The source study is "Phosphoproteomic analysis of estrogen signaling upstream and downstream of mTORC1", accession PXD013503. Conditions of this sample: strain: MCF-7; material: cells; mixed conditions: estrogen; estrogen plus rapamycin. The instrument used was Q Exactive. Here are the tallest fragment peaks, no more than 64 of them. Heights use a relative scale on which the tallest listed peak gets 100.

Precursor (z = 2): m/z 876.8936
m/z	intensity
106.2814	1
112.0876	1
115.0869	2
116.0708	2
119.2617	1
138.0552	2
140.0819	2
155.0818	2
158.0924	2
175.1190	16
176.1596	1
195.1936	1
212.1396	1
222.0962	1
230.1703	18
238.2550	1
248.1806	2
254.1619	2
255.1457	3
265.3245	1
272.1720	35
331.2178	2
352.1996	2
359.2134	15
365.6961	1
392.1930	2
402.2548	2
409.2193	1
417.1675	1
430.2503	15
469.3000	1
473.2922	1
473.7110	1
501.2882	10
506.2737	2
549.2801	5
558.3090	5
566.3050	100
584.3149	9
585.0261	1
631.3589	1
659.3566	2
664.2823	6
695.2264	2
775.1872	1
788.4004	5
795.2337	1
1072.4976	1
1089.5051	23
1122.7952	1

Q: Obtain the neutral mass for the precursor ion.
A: 1751.773 Da, i.e. (m/z − 1.00728) × 2.

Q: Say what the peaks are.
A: 175.1190: y1 +R | 272.1720: y2 +P | 664.2823: y6 | 359.2134: b1 +(+229.16)-E | 430.2503: b2 +A | 501.2882: b3 +A | 558.3090: b4 +G | 659.3566: b5 +T | 788.4004: b6 +E | 1089.5051: b8 +WD | 158.0924: y1-NH3 | 254.1619: y2-H2O | 255.1457: y2-NH3 | 566.3050: y6-H3PO4 | 331.2178: a1 | 402.2548: a2 | 473.2922: a3 | 631.3589: a5 | 155.0818: int PG | 112.0876: immonium R-NH3 | 230.1703: tag ion

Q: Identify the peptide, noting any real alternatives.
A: (+229.16)-EAAGTEWDPGAS(+79.97)PR (confidence 99%)

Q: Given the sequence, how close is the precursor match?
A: m/z calculated: 876.8932. Resulting error: +0.4 ppm.

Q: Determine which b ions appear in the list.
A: b1, b2, b3, b4, b5, b6 and b8.

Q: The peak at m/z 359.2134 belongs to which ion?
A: m/z 359.2134 is assigned as b1, that is, the first residue (E), charge 1+.

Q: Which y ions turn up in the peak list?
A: y1, y2 and y6.